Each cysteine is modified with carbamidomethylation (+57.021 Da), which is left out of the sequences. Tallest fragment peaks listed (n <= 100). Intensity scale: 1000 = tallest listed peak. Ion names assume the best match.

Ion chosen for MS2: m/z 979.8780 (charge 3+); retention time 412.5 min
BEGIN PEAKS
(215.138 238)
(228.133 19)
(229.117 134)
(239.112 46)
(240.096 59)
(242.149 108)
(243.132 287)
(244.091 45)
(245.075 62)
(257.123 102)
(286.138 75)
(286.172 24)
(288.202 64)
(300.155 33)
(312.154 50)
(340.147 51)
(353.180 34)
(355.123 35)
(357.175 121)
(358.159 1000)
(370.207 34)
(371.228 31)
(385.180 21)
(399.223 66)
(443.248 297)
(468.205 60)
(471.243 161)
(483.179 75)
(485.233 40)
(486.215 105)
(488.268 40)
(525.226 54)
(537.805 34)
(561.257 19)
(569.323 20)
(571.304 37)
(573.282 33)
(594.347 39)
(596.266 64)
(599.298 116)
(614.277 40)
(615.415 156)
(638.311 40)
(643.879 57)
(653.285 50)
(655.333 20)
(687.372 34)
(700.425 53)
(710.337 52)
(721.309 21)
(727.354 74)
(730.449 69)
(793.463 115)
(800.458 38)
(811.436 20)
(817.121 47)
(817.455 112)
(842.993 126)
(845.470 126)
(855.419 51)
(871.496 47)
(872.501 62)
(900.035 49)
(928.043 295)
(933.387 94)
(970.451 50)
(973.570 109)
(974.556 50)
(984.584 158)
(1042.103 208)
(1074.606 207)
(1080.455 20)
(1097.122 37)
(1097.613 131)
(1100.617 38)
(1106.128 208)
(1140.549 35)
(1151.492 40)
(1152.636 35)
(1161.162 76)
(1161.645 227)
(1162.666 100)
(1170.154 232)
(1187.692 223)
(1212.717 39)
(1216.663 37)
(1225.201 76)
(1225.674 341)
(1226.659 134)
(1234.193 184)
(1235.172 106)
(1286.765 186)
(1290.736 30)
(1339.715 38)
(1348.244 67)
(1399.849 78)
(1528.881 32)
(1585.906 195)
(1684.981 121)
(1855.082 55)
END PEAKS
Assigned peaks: 288.20 is y2 +LR | 615.42 is y5 +TLI | 730.45 is y6 +D | 845.47 is y7 +D | 973.57 is y8 +K | 1074.61 is y9 +T | 537.81 is y9^2 | 1187.69 is y10 +I | 594.35 is y10^2 | 1286.77 is y11 +V | 643.88 is y11^2 | 1399.85 is y12 +I | 700.43 is y12^2 | 1528.88 is y13 +E | 1585.91 is y14 +G | 793.46 is y14^2 | 1684.98 is y15 +V | 842.99 is y15^2 | 1855.08 is y17 +GI | 928.04 is y17^2 | 984.58 is y18^2 +L | 1042.10 is y19^2 +D | 1106.13 is y20^2 +Q | 1170.15 is y21^2 +Q | 1234.19 is y22^2 +Q | 1290.74 is y23^2 +I | 1348.24 is y24^2 +D | 243.13 is b2 +IE | 358.16 is b3 +D | 471.24 is b4 +I | 599.30 is b5 +Q | 727.35 is b6 +Q | 855.42 is b7 +Q | 970.45 is b8 +D | 1140.55 is b10 +LG | 1097.12 is y20-18^2 | 1097.61 is y20-17^2 | 1161.16 is y21-18^2 | 1161.65 is y21-17^2 | 1225.20 is y22-18^2 | 1225.67 is y22-17^2 | 1339.72 is y24-17^2 | 340.15 is b3-18 | 710.34 is b6-17 | 215.14 is a2 | 443.25 is a4 | 571.30 is a5 | 229.12 is internal-DI | 242.15 is internal-IQ | 244.09 is internal-QD | 245.08 is internal-ED | 257.12 is internal-QQ | 286.14 is internal-DLG | 300.16 is internal-GEI | 357.18 is internal-DIQ | 370.21 is internal-IQQ | 385.18 is internal-QQQ | 399.22 is internal-DLGI | 485.23 is internal-DIQQ | 486.22 is internal-EDIQ
Peptide matches:
#1 IEDIQQQDLGIVGEIVITKDDTLILR (0.99)
Modified residues: none
Share of listed intensity explained: 80%
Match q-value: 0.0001
Precursor neutral mass: 2936.612 Da
Order taken from the database: I1-E2, T22-I24, L25-R26

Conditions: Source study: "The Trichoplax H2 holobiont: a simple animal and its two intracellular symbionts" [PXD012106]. The sample is from Trichoplax sp. H2. The proteins were cleaved with trypsin. Recorded with HCD fragmentation (instrument: Q Exactive).